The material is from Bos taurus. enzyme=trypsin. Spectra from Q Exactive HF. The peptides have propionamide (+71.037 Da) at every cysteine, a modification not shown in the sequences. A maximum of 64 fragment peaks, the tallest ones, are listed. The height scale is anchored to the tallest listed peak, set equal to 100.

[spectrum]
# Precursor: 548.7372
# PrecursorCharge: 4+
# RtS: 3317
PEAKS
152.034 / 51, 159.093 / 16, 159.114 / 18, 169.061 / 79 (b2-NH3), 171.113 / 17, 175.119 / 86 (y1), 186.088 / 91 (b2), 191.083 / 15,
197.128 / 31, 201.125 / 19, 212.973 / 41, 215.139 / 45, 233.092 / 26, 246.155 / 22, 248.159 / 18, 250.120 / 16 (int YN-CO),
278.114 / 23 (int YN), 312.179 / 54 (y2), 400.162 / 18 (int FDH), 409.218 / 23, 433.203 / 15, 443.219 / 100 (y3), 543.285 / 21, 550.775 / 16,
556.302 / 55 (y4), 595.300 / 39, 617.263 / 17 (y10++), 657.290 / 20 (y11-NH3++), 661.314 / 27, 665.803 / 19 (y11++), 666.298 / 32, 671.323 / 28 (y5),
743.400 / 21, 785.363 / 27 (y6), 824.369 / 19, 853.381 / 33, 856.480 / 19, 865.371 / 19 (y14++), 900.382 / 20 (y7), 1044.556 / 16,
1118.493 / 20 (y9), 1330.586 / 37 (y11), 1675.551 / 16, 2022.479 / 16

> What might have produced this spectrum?
GQYNFDHPDAFDNDLMHR 99%

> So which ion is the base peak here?
The ion observed at m/z 443.219 is y3. It represents the last 3 residues (MHR), charge 1+.